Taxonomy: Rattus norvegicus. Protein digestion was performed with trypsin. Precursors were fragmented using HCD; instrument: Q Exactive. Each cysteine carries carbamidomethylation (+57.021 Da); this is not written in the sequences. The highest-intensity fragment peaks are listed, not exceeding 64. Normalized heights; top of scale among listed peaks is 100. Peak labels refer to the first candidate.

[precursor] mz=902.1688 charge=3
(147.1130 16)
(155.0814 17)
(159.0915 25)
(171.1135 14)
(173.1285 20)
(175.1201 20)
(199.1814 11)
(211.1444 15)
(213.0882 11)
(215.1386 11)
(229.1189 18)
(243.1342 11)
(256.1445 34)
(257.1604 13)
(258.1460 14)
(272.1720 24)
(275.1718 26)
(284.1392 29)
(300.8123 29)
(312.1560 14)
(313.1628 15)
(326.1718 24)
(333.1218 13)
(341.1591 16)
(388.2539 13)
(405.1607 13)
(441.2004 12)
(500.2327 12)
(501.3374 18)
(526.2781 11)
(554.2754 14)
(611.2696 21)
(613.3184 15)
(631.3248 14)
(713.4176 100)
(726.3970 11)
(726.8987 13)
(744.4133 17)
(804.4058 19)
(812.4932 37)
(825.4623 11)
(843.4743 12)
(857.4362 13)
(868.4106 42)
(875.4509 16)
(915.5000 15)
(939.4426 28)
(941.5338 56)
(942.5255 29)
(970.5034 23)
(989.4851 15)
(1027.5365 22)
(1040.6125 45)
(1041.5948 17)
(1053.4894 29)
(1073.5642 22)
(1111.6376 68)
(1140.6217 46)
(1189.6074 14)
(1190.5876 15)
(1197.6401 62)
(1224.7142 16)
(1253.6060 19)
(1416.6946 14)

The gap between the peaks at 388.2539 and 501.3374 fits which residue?
Observed difference: 113.0835. Matching residue: leucine or isoleucine (L/I). Residue mass: 113.0841.

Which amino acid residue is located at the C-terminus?
Lysine (K)

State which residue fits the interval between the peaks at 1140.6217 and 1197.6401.
Between the peaks lies a gap of 57.0184, matching glycine (G), for which the residue mass is 57.0215.

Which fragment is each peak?
713.4176 → y6
1111.6376 → y10
1197.6401 → b12
941.5338 → y8
1140.6217 → b11
1040.6125 → y9
812.4932 → y7
256.1445 → internal PW-CO
284.1392 → internal PW
942.5255 → a9
275.1718 → y2
159.0915 → imm(W)
326.1718 → internal EVP
970.5034 → b9
1027.5365 → b10
501.3374 → y4
229.1189 → internal VE
155.0814 → internal GP
147.1130 → y1
1224.7142 → y11
341.1591 → internal GPW
312.1560 → internal VPD
258.1460 → y2-NH3
171.1135 → internal GL
388.2539 → y3
857.4362 → b8
257.1604 → y2-H2O
441.2004 → internal EVPD
526.2781 → b5
213.0882 → internal PD

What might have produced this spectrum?
FGLAHLM(+15.99)ALGLGPWLAVEVPDLIQK (confidence 0.99)

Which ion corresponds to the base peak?
The ion observed at m/z 713.4176 is y6. It represents the last 6 residues (PDLIQK), charge 1+.

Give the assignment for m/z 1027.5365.
The ion at m/z 1027.5365 is b10, corresponding to the first 10 residues (FGLAHLMALG), charge 1+.